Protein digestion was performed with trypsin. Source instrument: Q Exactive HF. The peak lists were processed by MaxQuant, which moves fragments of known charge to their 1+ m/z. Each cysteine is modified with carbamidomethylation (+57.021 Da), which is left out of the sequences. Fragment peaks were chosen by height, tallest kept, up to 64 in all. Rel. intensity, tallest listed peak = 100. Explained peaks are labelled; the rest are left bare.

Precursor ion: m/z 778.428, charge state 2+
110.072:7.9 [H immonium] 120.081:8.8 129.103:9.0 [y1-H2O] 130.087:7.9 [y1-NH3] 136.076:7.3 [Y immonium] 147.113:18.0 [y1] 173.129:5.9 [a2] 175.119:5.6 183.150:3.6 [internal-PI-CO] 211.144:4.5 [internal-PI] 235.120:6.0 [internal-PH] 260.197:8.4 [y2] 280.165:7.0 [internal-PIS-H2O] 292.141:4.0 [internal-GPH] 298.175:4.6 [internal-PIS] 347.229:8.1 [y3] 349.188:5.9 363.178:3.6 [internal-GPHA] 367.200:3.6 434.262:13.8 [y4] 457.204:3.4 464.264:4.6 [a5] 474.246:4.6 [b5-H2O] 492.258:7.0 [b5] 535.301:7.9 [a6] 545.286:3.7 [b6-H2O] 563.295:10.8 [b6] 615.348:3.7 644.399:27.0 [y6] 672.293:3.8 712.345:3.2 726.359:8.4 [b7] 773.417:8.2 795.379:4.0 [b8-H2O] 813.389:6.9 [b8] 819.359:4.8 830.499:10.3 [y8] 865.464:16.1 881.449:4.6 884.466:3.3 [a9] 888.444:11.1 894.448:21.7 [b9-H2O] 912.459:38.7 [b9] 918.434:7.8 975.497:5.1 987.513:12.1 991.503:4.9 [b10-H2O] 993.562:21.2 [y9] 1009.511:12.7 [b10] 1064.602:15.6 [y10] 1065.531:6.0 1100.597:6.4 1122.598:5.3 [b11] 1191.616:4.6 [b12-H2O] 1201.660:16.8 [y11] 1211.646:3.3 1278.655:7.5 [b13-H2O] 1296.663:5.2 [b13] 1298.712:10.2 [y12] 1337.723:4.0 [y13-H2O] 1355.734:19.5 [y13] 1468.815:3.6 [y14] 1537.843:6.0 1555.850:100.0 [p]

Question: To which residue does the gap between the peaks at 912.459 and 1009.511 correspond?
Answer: Gap of 97.052 observed, consistent with residue mass 97.053 for proline (P).

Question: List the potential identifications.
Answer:
1. SLGPHAYSVPISSIK (confidence 0.99)

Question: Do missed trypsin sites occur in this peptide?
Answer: No.